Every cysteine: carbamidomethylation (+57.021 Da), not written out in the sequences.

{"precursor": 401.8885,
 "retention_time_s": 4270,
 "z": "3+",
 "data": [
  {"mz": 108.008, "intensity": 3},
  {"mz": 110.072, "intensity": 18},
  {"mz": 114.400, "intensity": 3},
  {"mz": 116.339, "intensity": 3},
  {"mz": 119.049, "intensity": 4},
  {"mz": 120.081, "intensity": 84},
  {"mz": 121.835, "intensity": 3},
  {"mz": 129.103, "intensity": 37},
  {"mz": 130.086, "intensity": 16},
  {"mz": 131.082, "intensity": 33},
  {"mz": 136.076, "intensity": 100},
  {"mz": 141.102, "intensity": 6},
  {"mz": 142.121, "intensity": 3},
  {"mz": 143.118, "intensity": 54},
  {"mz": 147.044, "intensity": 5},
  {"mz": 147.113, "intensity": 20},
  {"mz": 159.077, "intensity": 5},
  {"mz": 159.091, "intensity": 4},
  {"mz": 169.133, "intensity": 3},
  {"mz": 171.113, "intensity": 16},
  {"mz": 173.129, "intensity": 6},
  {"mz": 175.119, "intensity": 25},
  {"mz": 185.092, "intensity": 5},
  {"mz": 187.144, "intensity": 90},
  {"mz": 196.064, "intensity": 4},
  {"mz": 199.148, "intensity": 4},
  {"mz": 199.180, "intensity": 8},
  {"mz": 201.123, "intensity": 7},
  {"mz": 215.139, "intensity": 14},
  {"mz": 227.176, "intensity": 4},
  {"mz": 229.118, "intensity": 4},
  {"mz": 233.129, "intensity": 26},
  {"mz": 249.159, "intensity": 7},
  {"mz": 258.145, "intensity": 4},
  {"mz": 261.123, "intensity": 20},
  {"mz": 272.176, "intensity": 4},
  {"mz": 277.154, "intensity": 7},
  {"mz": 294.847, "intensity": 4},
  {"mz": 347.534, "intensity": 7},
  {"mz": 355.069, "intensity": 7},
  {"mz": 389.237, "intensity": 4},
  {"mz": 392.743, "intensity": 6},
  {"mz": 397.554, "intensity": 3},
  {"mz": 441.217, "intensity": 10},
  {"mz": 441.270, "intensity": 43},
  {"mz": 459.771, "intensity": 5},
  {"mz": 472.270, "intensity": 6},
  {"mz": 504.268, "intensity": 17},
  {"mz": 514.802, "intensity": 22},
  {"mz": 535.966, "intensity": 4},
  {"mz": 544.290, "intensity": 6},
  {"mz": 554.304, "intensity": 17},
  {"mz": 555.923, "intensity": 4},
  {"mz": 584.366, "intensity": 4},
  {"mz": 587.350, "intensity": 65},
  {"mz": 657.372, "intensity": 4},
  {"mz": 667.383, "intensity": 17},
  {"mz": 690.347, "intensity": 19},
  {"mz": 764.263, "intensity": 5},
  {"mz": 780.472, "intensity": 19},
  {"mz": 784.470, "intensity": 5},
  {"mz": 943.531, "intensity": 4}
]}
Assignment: YPYLLLHER (confidence 0.99)
Mods: none
Chemical formula: C58H86N14O14
Monoisotopic mass: 1202.6448 Da
Error: -0.9 ppm
Bonds covered: 7 of 8
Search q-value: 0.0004
Source protein: Probable helicase senataxin (Setx, A2AKX3)
Protein positions: 120-128
Neutral mass: 1202.644 Da
Peaks accounted for:
175.119,y(1)
441.217,y(3)
554.304,y(4)
667.383,y(5)
780.472,y(6)
943.531,y(7)
472.270,y(7)++
347.534,y(8)+++
261.123,b(2)
233.129,a(2)
110.072,H immonium
136.076,Y immonium

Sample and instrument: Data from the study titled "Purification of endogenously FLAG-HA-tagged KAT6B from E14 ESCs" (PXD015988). The sample is from Mus musculus. The sample: strain: E14 embryonic stem cells; material: nuclear extract; genotype: endogenous N-terminal FLAG-HA-tagged Kat6b; treatment: FLAG affinity purification, bait KAT6B; extract: anti-FLAG pull-down eluate, in-gel trypsin digest. Digested with trypsin. Fragmentation by HCD; spectra measured on Orbitrap Fusion Lumos.